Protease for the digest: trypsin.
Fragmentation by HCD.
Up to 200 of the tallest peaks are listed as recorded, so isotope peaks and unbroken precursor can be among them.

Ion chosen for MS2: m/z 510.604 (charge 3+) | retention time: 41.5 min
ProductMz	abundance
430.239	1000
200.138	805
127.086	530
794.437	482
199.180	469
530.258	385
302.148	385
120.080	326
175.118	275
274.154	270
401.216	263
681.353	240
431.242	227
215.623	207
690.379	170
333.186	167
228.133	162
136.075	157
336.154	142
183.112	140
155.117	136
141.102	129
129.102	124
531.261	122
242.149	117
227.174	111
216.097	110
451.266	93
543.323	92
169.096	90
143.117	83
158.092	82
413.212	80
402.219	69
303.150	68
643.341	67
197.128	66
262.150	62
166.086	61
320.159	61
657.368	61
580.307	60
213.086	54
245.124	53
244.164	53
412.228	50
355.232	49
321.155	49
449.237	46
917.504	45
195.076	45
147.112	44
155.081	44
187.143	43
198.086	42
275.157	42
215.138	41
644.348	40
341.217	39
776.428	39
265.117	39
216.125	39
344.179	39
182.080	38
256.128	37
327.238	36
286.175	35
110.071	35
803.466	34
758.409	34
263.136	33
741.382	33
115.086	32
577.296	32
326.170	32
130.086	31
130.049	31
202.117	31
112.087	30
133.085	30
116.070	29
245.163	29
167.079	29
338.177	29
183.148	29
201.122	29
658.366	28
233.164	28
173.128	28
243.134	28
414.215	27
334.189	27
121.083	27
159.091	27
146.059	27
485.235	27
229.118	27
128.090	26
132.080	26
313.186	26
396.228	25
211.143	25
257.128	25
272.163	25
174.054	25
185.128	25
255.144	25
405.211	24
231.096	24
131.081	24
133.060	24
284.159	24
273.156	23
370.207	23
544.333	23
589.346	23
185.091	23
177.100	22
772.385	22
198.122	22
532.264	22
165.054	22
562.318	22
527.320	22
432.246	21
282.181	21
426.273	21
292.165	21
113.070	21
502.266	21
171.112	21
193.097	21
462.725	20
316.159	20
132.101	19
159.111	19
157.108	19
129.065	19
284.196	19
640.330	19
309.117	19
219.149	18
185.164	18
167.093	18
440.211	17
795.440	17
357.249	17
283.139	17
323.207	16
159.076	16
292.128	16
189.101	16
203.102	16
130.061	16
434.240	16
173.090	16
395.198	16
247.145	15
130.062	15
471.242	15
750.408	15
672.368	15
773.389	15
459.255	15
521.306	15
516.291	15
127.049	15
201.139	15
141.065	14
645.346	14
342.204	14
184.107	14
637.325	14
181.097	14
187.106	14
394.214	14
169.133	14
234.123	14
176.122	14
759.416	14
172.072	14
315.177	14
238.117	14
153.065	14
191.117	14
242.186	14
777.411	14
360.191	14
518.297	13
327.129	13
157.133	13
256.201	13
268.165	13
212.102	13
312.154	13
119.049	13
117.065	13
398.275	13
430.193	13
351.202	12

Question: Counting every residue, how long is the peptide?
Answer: It contains 13 residues.

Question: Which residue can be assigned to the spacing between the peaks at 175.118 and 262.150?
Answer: The two peaks differ by 87.032; this matches serine (S), residue mass 87.032.

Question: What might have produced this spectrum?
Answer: (cam)-PFVELETNLPASR
Confidence: 90%

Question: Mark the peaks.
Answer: 112.087 immonium R-NH3 | 120.080 immonium F | 121.083 immonium F iso1 | 127.086 a1 | 128.090 a1 iso1 | 131.081 internal AS-CO | 141.065 internal AS-H2O | 141.102 internal PA-CO | 155.081 b1 | 157.108 y1-H2O | 158.092 y1-NH3 | 159.076 internal AS | 169.096 internal PA | 175.118 y1 | 176.122 y1 iso1 | 183.148 internal LP-CO | 198.086 internal TN-H2O | 200.138 internal NL-CO | 201.122 internal VE-CO | 201.139 internal NL-CO iso1 | 203.102 internal ET-CO | 211.143 internal LP | 213.086 internal ET-H2O | 215.138 internal EL-CO | 215.623 y4++ | 216.097 internal TN | 216.125 y4++ iso1 | 219.149 internal FV-CO | 228.133 internal NL | 229.118 internal VE | 231.096 internal ET | 238.117 internal PAS-H2O | 243.134 internal EL | 245.124 y2-NH3 | 247.145 internal FV | 256.128 internal PAS | 262.150 y2 | 272.163 y5++ | 274.154 a2 | 275.157 a2 iso1 | 282.181 internal LPA | 302.148 b2 | 303.150 b2 iso1 | 315.177 y3-H2O | 316.159 y3-NH3 | 326.170 internal LET-H2O | 333.186 y3 | 334.189 y3 iso1 | 344.179 internal LET | 401.216 b3 | 402.219 b3 iso1 | 412.228 y4-H2O | 413.212 y4-NH3 | 414.215 y4-NH3 iso1 | 430.239 y4 | 431.242 y4 iso1 | 432.246 y4 iso2 | 471.242 internal VELE | 502.266 a4 | 530.258 b4 | 531.261 b4 iso1 | 532.264 b4 iso2 | 543.323 y5 | 643.341 b5 | 644.348 b5 iso1 | 645.346 b5 iso2 | 657.368 y6 | 658.366 y6 iso1 | 741.382 y7-NH3 | 758.409 y7 | 759.416 y7 iso1 | 772.385 b6 | 773.389 b6 iso1

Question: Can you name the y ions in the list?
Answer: y1, y2, y3, y4, y5, y6 and y7.

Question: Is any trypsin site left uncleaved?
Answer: Missed sites: 0.

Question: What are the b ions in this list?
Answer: b1, b2, b3, b4, b5 and b6.

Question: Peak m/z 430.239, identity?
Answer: The identity of the m/z 430.239 peak is y4: the last 4 residues (PASR), charge 1+.